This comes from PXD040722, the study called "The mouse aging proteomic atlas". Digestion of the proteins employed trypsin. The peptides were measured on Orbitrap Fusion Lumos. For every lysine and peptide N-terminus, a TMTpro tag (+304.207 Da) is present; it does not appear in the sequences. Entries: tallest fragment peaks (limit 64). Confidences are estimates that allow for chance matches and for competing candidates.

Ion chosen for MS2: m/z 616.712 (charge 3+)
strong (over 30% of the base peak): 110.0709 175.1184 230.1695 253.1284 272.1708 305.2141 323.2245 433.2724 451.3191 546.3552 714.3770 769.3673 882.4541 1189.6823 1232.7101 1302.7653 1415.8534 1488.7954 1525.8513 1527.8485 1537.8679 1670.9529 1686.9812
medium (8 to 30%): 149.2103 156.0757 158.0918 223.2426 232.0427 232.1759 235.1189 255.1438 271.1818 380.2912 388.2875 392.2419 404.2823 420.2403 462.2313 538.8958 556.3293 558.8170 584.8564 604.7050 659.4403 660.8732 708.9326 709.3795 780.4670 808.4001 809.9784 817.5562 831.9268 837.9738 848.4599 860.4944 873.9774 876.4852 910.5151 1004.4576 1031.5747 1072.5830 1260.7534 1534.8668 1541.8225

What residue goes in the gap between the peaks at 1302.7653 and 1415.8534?
The spacing of 113.0881 matches leucine or isoleucine (L/I), whose residue mass is 113.0841.

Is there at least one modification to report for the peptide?
No.

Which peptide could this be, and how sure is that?
QIINEELKPR
P(correct): 0.99
Runners-up: nothing close

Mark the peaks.
305.2141 is intact tag; 175.1184 is y1; 1189.6823 is y7; 433.2724 is b1; 1302.7653 is y8; 546.3552 is b2; 272.1708 is y2; 1415.8534 is y9; 780.4670 is b8-NH3²⁺; 659.4403 is b3; 1031.5747 is b6; 158.0918 is y1-NH3; 255.1438 is y2-NH3; 817.5562 is y4

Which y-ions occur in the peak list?
y1, y2, y4, y7, y8 and y9.